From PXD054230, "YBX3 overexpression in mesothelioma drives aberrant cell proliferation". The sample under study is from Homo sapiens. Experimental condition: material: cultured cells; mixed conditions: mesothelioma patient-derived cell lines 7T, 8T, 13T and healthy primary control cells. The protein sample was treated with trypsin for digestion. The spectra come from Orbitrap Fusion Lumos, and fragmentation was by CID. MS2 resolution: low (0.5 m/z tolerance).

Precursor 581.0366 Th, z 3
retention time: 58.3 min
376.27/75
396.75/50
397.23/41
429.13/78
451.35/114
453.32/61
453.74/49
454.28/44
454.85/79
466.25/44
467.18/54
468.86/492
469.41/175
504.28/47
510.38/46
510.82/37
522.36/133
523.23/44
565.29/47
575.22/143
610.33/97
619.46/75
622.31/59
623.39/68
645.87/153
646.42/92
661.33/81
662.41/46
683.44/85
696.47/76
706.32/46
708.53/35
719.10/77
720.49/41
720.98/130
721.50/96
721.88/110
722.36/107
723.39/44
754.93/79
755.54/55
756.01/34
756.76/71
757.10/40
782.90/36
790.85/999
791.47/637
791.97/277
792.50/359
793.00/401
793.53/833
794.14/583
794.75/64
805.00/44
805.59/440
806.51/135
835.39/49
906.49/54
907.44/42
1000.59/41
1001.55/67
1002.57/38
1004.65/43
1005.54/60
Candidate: [TMTpro]-AQK[TMTpro]PWAK[TMTpro]
Conf.: 0.85
Molecular formula: C63[13C]21H136N14[15N]6O18 | Precursor error: +0.7 ppm | Cleavages seen: 6 of 6 | Order not shown by the fragments: none
Matched peaks: 376.27 is b1, 451.35 is y1, 468.86 is b3++, 522.36 is y2, 523.23 is y2 iso1, 575.22 is parent-H2O+++, 610.33 is b5++, 619.46 is y5++, 645.87 is b6++, 683.44 is y6++, 708.53 is y3, 805.59 is y4, 806.51 is y4 iso1